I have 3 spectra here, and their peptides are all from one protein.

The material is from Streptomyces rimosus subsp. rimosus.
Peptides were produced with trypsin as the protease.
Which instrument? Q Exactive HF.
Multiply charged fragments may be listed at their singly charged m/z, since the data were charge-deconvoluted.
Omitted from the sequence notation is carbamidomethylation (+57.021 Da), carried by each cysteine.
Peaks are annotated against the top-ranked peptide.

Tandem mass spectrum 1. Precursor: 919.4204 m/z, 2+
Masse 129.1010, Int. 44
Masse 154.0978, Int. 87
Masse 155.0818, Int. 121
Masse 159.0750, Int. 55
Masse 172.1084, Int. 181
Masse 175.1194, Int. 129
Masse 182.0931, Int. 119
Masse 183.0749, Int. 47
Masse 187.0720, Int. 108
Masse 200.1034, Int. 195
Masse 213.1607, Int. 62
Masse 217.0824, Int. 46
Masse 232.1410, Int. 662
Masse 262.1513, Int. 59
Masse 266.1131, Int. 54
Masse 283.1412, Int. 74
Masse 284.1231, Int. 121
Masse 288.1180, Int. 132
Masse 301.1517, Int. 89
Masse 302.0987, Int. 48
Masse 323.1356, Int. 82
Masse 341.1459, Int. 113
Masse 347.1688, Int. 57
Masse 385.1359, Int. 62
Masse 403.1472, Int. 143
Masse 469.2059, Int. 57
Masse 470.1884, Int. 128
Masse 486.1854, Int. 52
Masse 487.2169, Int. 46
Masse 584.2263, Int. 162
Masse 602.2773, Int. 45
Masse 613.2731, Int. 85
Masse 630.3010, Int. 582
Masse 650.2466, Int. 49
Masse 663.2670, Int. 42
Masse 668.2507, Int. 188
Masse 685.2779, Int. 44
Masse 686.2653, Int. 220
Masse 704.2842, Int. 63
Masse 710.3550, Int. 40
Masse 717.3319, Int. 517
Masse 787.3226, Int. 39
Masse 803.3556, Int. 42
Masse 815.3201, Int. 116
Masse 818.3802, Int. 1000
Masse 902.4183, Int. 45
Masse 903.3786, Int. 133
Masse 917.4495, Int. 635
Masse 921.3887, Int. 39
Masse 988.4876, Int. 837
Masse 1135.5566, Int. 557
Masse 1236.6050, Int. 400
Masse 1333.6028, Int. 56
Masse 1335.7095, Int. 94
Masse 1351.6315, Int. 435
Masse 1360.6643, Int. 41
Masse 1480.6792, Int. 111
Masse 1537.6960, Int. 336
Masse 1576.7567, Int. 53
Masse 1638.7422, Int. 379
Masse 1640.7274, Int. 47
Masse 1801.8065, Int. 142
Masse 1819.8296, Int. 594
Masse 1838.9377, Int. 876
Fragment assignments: 175.1194 (y1 +R) | 232.1410 (y2 +G) | 347.1688 (y3 +D) | 630.3010 (y5 +PW) | 717.3319 (y6 +S) | 818.3802 (y7 +T) | 917.4495 (y8 +V) | 988.4876 (y9 +A) | 1135.5566 (y10 +F) | 1236.6050 (y11 +T) | 1351.6315 (y12 +D) | 1480.6792 (y13 +E) | 1537.6960 (y14 +G) | 1638.7422 (y15 +T) | 200.1034 (b2 +QA) | 301.1517 (b3 +T) | 487.2169 (b5 +GE) | 921.3887 (b9) | 613.2731 (y5-NH3) | 182.0931 (b2-H2O) | 183.0749 (b2-NH3) | 283.1412 (b3-H2O) | 284.1231 (b3-NH3) | 341.1459 (b4-NH3) | 469.2059 (b5-H2O) | 470.1884 (b5-NH3) | 685.2779 (b7-H2O) | 686.2653 (b7-NH3) | 903.3786 (b9-H2O) | 172.1084 (a2) | 159.0750 (int. TG) | 187.0720 (int. GE) | 217.0824 (int. DT) | 288.1180 (int. TGE) | 302.0987 (int. GED) | 403.1472 (int. TGED)
Call: QATGEDTFAVTSPWDGR [0.99]

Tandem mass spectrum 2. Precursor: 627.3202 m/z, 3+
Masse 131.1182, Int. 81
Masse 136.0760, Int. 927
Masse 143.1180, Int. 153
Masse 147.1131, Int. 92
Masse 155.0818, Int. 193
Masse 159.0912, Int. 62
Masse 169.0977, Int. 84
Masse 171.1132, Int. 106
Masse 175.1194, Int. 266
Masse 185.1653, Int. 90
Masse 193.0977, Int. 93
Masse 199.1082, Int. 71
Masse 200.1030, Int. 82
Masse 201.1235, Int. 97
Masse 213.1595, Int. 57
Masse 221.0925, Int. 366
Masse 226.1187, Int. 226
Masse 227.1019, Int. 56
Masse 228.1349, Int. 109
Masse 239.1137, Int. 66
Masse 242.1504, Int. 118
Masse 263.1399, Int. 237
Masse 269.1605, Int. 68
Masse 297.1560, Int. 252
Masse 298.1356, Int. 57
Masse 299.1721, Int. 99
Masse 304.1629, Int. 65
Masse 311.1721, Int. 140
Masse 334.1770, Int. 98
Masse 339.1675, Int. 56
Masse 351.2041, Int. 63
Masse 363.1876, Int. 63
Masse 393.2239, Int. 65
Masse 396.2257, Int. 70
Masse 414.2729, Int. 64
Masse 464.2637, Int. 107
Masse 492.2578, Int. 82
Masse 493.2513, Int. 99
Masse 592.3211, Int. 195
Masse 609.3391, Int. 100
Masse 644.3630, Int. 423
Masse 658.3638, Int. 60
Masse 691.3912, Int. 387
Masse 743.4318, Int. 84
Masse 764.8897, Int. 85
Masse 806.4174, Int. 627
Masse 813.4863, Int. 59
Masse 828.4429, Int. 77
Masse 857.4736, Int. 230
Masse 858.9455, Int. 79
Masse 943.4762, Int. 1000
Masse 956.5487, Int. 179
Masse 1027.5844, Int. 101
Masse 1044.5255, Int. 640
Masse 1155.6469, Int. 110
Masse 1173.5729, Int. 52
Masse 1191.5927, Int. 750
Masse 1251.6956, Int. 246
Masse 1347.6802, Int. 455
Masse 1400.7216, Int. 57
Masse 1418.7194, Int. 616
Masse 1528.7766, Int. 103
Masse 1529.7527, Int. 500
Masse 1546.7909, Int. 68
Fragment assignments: 175.1194 (y1 +R) | 393.2239 (y3 +AF) | 464.2637 (y4 +A) | 592.3211 (y5 +Q) | 691.3912 (y6 +V) | 806.4174 (y7 +D) | 943.4762 (y8 +H) | 1044.5255 (y9 +T) | 1191.5927 (y10 +F) | 1347.6802 (y12 +GV) | 1418.7194 (y13 +A) | 1546.7909 (y14 +Q) | 858.9455 (y16^2+ +GL) | 221.0925 (b2 +YG) | 334.1770 (b3 +L) | 1173.5729 (y10-H2O) | 1400.7216 (y13-H2O) | 1528.7766 (y14-H2O) | 1529.7527 (y14-NH3) | 764.8897 (y14-H2O^2+) | 193.0977 (a2) | 143.1180 (int. GL-CO) | 171.1132 (int. GL) | 200.1030 (int. QA) | 228.1349 (int. VQ) | 239.1137 (int. TH) | 242.1504 (int. LQ) | 299.1721 (int. GLQ) | 136.0760 (immonium Y)
Call: YGLQAGVFTHDVQAAFR [0.99]

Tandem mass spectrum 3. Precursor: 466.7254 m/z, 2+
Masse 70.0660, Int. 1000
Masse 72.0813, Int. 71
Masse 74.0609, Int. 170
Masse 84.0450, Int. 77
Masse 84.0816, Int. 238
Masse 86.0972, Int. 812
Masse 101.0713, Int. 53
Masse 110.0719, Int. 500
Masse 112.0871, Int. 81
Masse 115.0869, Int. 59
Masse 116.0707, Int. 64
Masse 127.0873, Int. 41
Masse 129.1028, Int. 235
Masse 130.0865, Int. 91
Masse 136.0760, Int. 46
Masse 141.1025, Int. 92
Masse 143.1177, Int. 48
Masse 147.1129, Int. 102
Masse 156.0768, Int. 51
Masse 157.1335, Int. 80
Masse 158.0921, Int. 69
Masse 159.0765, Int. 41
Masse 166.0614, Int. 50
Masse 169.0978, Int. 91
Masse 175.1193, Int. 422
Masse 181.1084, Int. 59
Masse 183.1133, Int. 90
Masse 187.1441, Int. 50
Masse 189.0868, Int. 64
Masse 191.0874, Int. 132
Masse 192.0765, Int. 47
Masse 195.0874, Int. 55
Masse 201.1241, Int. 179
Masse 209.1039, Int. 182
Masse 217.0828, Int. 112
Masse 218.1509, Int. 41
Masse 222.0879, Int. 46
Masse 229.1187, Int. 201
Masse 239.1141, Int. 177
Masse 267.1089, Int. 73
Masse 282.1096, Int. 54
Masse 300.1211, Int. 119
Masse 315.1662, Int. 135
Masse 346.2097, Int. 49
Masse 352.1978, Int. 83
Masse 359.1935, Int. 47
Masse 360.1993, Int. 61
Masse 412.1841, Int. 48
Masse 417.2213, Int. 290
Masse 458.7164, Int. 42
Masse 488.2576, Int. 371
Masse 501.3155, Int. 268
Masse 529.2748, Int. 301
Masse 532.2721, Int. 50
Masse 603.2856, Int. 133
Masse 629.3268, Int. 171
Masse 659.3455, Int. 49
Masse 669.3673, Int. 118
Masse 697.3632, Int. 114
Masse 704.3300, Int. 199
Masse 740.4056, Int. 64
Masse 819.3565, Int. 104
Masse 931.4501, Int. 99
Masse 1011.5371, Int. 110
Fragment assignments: 175.1193 (y1 +R) | 360.1993 (y4 +GAG) | 417.2213 (y5 +G) | 488.2576 (y6 +A) | 603.2856 (y7 +D) | 704.3300 (y8 +T) | 819.3565 (y9 +D) | 229.1187 (b2 +LD) | 158.0921 (y1-NH3) | 201.1241 (a2) | 74.0609 (immonium T) | 86.0972 (immonium L/I) | 112.0871 (immonium R-NH3)
Call: LDTDAGGAGR [0.99]

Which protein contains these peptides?
NADP-dependent glyceraldehyde-3-phosphate dehydrogenase (gapN, A0ABY3YYS0).

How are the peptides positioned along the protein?
QATGEDTFAVTSPWDGR (13-29), LDTDAGGAGR (126-135), YGLQAGVFTHDVQAAFR (407-423).

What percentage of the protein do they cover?
In residues: 44 of 481, or 9%.